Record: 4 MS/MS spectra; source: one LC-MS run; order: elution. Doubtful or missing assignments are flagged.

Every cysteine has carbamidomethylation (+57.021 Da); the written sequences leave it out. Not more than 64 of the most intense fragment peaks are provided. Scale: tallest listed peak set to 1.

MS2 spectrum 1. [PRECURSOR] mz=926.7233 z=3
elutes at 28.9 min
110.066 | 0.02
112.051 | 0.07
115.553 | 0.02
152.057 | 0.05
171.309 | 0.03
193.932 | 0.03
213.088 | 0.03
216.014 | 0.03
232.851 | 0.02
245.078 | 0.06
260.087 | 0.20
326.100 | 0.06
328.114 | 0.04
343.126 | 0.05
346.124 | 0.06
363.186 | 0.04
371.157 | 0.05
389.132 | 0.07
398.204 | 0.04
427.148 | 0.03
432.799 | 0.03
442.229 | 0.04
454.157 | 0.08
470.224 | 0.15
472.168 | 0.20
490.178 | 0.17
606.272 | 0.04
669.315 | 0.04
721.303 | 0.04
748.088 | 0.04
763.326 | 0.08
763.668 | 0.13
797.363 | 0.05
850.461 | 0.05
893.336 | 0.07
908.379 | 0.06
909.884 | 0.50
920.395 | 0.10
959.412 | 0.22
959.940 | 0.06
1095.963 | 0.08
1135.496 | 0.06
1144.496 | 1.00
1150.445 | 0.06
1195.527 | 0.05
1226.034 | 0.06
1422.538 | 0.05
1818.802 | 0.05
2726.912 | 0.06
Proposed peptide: SGDETPGSEVPGDKAAEEQGDDQDSEK via the M+1 peak - fairly high, 90%
Formula: C109H169N31O54
Matched peaks: 363.19 = y(3), 606.27 = y(5), 721.30 = y(6), 893.34 = y(8), 1150.45 = y(10), 909.88 = y(17)^2, 1095.96 = y(21)^2, 1144.50 = y(22)^2, 260.09 = b(3), 389.13 = b(4), 490.18 = b(5), 1135.50 = y(22)-18^2, 472.17 = b(5)-18, 920.40 = parent-18^3, 245.08 = internal DE, 328.11 = internal DET-18, 346.12 = internal DET, 371.16 = internal PGSE, 398.20 = internal PGDK, 470.22 = internal PGSEV

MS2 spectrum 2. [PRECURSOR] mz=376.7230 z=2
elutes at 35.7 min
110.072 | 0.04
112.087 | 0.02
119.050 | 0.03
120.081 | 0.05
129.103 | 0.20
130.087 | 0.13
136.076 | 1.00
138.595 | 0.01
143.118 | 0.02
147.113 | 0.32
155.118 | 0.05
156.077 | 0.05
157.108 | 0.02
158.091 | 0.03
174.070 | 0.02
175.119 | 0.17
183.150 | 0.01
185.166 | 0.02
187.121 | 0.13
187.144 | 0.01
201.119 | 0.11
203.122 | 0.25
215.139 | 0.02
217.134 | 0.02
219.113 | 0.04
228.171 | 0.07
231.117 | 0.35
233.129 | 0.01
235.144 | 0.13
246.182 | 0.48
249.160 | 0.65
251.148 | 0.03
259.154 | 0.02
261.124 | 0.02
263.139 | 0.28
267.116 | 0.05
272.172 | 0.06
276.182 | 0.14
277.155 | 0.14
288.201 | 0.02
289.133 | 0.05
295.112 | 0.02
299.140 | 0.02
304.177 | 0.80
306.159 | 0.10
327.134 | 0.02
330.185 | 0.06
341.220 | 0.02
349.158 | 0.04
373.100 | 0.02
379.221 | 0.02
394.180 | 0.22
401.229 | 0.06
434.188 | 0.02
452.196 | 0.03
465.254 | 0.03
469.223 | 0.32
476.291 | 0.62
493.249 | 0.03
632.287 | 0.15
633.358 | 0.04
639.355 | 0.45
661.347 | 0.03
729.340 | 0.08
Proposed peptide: LYVMVK - fairly high, 85%
Formula: C36H61N7O8S
Matched peaks: 147.11 = y(1), 246.18 = y(2), 476.29 = y(4), 639.36 = y(5), 277.16 = b(2), 129.10 = y(1)-18, 130.09 = y(1)-17, 228.17 = y(2)-18, 249.16 = a(2), 203.12 = internal VM-28, 231.12 = internal VM, 235.14 = internal YV-28, 263.14 = internal YV, 330.19 = internal VMV, 394.18 = internal YVM, 493.25 = internal YVMV, 136.08 = imm. Y

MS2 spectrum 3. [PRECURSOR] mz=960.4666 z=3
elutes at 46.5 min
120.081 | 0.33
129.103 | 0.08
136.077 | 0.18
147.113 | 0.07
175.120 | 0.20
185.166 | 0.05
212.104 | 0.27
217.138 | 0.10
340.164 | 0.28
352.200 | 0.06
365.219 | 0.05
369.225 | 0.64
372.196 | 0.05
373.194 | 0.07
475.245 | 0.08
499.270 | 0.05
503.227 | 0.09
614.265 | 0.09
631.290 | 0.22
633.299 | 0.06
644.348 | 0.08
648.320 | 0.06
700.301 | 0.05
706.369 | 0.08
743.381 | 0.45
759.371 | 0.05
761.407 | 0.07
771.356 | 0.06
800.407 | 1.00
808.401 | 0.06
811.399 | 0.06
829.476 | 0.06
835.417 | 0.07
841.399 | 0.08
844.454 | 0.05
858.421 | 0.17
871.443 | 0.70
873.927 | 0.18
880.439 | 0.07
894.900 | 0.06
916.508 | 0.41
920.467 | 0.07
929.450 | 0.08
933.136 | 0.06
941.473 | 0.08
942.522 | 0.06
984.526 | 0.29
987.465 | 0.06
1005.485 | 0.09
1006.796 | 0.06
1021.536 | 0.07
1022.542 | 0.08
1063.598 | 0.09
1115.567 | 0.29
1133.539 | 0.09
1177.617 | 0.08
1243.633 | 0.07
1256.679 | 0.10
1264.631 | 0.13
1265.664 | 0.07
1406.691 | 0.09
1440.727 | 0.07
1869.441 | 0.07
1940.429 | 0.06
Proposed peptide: MLQTQNAAFQPNQYQMLAGPGGYPPR via the M+1 peak - medium, 80%; alternatively MLQTQNAAFQPN[Deamidated]QYQMLAGPGGYPPR - very low, 5%
A deamidated peptide is hard to tell from a heavier isotope of the unmodified one.
Matched peaks for the leading candidate: 175.12 = y(1), 369.23 = y(3), 743.38 = y(7), 372.20 = y(7)^2, 800.41 = y(8), 871.44 = y(9), 984.53 = y(10), 1115.57 = y(11), 1243.63 = y(12), 1406.69 = y(13), 373.19 = b(3), 858.42 = b(8), 1005.49 = b(9), 1133.54 = b(10), 352.20 = y(3)-17, 759.37 = y(14)-17^2, 841.40 = b(8)-17, 987.47 = b(9)-18, 217.14 = a(2), 212.10 = internal PN, 340.16 = internal QPN, 503.23 = internal PNQY, 120.08 = imm. F, 136.08 = imm. Y

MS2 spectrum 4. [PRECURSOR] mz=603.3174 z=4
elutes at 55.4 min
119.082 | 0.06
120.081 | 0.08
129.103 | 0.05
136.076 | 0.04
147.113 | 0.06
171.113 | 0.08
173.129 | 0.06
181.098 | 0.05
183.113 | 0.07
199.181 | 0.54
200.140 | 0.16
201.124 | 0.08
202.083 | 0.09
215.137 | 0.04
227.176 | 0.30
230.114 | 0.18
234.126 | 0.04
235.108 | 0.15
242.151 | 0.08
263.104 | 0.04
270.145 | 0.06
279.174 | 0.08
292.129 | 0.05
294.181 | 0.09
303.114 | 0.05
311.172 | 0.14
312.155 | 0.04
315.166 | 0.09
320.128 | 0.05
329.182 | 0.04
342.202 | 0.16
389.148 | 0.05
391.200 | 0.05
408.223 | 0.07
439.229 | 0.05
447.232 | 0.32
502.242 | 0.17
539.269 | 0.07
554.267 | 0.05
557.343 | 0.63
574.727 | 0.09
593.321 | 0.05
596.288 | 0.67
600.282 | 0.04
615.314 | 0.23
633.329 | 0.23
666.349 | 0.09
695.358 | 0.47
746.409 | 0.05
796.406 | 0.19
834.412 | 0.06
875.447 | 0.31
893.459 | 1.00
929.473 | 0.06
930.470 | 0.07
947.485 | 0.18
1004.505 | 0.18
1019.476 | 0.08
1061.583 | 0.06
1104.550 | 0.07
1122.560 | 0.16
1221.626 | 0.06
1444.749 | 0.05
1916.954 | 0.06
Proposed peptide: LLDFGSLSNLQVTQPTVGMNFK via the M+1 peak - fairly high, 90%
Formula: C108H173N27O33S
Matched peaks: 147.11 = y(1), 294.18 = y(2), 408.22 = y(3), 539.27 = y(4), 596.29 = y(5), 695.36 = y(6), 796.41 = y(7), 893.46 = y(8), 447.23 = y(8)^2, 1122.56 = y(10), 1221.63 = y(11), 227.18 = b(2), 342.20 = b(3), 633.33 = b(6), 746.41 = b(7), 947.49 = b(9), 129.10 = y(1)-18, 391.20 = y(3)-17, 875.45 = y(8)-18, 1104.55 = y(10)-18, 666.35 = y(12)-18^2, 1444.75 = y(13)-18, 615.31 = b(6)-18, 929.47 = b(9)-18, 930.47 = b(9)-17, 199.18 = a(2), 173.13 = internal SL-28, 183.11 = internal SL-18, 201.12 = internal SL, 202.08 = internal SN, 230.11 = internal TQ, 235.11 = internal DF-28, 242.15 = internal LQ, 263.10 = internal DF, 292.13 = internal FGS, 303.11 = internal GMN, 311.17 = internal QVT-18, 315.17 = internal LSN, 320.13 = internal DFG, 329.18 = internal QVT, 600.28 = internal PTVGMN, 120.08 = imm. F

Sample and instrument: Sampled organism(s): Homo sapiens. The proteins had been digested by trypsin. Frag. method: HCD.